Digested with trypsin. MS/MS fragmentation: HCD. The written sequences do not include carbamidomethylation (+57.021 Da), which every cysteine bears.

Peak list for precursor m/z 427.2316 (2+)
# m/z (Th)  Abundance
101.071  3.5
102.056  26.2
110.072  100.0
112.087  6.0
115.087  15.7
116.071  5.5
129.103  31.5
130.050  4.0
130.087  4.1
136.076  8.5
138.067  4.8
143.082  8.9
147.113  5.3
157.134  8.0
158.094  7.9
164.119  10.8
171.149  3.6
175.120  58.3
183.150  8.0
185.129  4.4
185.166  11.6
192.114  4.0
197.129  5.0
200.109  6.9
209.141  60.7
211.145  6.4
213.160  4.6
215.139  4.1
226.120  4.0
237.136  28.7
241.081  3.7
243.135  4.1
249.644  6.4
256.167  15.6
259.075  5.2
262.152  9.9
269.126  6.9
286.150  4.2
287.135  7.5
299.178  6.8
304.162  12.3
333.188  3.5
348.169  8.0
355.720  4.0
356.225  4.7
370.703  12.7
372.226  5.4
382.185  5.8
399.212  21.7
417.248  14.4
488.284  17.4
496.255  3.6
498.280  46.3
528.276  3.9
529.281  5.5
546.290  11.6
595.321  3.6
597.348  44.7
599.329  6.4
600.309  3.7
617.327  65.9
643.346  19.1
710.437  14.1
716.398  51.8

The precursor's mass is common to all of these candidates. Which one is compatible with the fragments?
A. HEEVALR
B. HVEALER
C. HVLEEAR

B, i.e. HVEALER. Matched b and y ions per candidate: 2 for A, 7 for B and 4 for C.

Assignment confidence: very high
Peak identities: 175.120 (y1 +R), 304.162 (y2 +E), 417.248 (y3 +L), 488.284 (y4 +A), 617.327 (y5 +E), 716.398 (y6 +V), 237.136 (b2 +HV), 158.094 (y1-NH3), 286.150 (y2-H2O), 287.135 (y2-NH3), 348.169 (b3-H2O), 209.141 (a2), 157.134 (internal-AL-CO), 185.129 (internal-AL), 215.139 (internal-LE-CO), 243.135 (internal-LE), 102.056 (E immonium), 110.072 (H immonium), 112.087 (R-NH3 immonium)
Probably mixed in: AAIVVHSR, charge 2, m/z 426.76; its peaks: 143.082 (b2), 256.167 (b3), 262.152 (y2), 399.212 (y3), 498.280 (y4), 597.348 (y5), 710.437 (y6)